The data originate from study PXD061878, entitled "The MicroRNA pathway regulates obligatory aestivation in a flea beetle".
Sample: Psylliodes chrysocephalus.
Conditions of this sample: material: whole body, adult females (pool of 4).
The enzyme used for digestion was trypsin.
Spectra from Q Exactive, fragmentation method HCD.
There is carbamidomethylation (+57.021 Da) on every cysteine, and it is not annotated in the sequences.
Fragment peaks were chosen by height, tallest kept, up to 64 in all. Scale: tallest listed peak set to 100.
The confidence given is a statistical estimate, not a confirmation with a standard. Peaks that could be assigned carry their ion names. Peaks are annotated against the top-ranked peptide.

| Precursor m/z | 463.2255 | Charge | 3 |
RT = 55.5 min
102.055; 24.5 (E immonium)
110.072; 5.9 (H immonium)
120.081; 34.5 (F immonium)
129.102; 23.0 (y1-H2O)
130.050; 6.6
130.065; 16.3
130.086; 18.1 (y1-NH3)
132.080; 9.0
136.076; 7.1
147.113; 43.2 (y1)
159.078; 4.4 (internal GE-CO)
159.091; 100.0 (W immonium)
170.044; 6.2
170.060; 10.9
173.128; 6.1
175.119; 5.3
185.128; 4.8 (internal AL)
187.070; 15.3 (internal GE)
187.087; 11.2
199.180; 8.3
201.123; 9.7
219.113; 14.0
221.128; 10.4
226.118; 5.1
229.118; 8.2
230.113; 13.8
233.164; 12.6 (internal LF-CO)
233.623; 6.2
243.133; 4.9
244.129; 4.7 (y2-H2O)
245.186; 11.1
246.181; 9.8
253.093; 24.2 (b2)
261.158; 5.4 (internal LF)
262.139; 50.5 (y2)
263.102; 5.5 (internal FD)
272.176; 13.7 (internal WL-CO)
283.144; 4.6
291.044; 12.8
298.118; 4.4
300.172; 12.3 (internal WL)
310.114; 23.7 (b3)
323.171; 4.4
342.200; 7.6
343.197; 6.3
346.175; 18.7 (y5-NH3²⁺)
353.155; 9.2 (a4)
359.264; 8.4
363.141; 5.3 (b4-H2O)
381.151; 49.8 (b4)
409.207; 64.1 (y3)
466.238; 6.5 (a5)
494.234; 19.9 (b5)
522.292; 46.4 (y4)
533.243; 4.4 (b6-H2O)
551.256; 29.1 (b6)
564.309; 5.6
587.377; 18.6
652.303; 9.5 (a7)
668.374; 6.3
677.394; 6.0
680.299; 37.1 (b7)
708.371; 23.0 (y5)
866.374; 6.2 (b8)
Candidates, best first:
- DHGALGEWLFDK: 0.99
Modifications: none; Molecular formula: C64H90N16O19; Monoisotopic mass: 1386.6568 Da; Matched intensity: 74%; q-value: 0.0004; Taxon: Psylliodes chrysocephalus; Observed mass: 1386.655 Da